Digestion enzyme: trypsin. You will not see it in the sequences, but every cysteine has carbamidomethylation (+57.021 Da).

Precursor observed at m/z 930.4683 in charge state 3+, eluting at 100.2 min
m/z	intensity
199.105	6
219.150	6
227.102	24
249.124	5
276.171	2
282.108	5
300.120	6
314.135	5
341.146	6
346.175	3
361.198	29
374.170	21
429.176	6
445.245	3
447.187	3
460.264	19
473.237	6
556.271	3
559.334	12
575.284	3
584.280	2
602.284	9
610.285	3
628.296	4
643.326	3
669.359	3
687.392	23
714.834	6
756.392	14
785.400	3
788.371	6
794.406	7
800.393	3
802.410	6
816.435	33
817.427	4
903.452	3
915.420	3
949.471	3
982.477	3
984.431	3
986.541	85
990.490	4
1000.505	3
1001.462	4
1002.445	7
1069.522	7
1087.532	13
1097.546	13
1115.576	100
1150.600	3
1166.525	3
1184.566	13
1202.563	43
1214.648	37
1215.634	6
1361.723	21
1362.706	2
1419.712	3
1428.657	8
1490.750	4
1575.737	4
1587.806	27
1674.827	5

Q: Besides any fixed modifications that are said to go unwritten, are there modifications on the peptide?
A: No modification to report.

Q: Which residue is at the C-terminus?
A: Arginine, i.e. R.

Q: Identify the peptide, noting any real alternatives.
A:
  DPSFKPGADSLSPEFVEGLEQVVWR, 99%

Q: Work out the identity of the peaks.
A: PE internal = 227.10 | FK internal = 276.17 | b3-H2O = 282.11 | b3 = 300.12 | SPE internal = 314.14 | PGAD internal = 341.15 | y2 = 361.20 | PEF internal = 374.17 | b4-H2O = 429.18 | b4 = 447.19 | y3 = 460.26 | PEFV internal = 473.24 | y4 = 559.33 | b5 = 575.28 | PEFVE internal = 602.28 | y5 = 687.39 | b14^2+ = 714.83 | y13-H2O^2+ = 785.40 | b15^2+ = 788.37 | y13^2+ = 794.41 | b8 = 800.39 | y6 = 816.44 | b9 = 915.42 | b10-H2O = 984.43 | y8 = 986.54 | b10 = 1002.45 | y9 = 1115.58 | b12-H2O = 1184.57 | b12 = 1202.56 | y10 = 1214.65 | y11 = 1361.72 | b14 = 1428.66 | y12 = 1490.75 | b15 = 1575.74 | y13 = 1587.81 | b16 = 1674.83

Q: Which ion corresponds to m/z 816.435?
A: m/z 816.435 is identified as y6, representing the last 6 residues (EQVVWR), charge 1+.

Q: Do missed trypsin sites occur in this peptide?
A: Count: 0.

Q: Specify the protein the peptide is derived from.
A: Folylpolyglutamate synthase (SMACR_01578, A0A8S9A3U6), residues 324 to 348.

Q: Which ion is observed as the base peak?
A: The peak at m/z 1115.576 is assigned to y9, which represents the last 9 residues (EGLEQVVWR), charge 1+.